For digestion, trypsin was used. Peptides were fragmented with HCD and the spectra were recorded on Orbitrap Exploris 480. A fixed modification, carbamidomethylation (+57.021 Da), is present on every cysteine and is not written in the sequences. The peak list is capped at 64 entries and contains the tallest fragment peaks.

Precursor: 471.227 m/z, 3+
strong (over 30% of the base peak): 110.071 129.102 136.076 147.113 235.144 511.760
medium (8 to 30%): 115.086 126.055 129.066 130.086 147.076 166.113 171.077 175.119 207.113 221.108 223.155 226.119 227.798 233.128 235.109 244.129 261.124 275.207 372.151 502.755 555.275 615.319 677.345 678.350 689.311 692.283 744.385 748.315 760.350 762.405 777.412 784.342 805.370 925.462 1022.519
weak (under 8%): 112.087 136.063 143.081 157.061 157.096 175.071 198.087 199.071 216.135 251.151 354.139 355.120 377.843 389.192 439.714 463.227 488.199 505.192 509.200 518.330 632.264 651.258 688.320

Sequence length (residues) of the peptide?
12 residues in total.

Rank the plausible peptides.
QSSSPYEDKDKK
Certainty: 99%

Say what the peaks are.
147.113 y1; 275.207 y2; 518.330 y4; 762.405 y6; 925.462 y7; 1022.519 y8; 511.760 y8++; 555.275 y9++; 129.102 y1-H2O; 130.086 y1-NH3; 251.151 y4-NH3++; 744.385 y6-H2O; 502.755 y8-H2O++; 198.087 b2-H2O; 199.071 b2-NH3; 372.151 b4-H2O; 632.264 b6-H2O; 488.199 EDKD internal; 505.192 PYED internal; 748.315 PYEDKD internal; 136.076 imm. Y

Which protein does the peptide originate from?
Serine/arginine repetitive matrix protein 2 (Srrm2, Q8BTI8), residues 330 to 341.